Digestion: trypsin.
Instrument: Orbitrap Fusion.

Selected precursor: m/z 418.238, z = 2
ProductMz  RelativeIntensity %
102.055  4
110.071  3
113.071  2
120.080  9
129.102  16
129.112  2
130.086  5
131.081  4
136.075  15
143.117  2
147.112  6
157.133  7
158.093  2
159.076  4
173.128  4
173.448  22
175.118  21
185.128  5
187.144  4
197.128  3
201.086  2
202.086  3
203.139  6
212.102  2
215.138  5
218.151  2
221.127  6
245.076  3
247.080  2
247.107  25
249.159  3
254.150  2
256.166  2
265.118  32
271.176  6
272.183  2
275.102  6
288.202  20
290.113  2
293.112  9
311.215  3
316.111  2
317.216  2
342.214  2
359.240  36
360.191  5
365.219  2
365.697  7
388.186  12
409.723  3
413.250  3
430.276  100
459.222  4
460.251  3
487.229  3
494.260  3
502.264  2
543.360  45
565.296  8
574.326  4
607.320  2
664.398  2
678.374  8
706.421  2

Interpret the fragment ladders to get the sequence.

The neutral mass is 834.461 Da for the 2+ precursor at m/z 418.238.

y series, read from the C-terminus, starting from water plus a proton (19.018):
y1 175.118: +156.100 = R
y2 288.202: +113.084 = L/I
y3 359.240: +71.038 = A
y4 430.276: +71.036 = A
y5 543.360: +113.084 = L/I
y6 706.421: +163.061 = Y
Gap from the last y ion to MH+: 129.05 = E

EYIAAIR is the matched peptide, and its calculated mass is 834.460 Da. Caveat: nothing in these steps tells L from I.

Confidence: confident, 99%
Fragment assignments: 430.276 (y4+) | 543.360 (y5+) | 359.240 (y3+) | 265.118 (a2+) | 175.118 (y1+) | 288.202 (y2+) | 136.075 (immonium Y) | 388.186 (b3-H2O+) | 293.112 (b2+) | 157.133 (int(IA-CO)) | 275.102 (b2-H2O+) | 271.176 (y2-NH3+) | 185.128 (int(IA)) | 459.222 (b4-H2O+) | 102.055 (a1+) | 413.250 (y4-NH3+) | 409.723 (precursor-NH3++) | 256.166 (int(IAA)) | 158.093 (y1-NH3+) | 272.183 (y5++) | 129.112 (immonium R) | 706.421 (y6+) | 342.214 (y3-NH3+)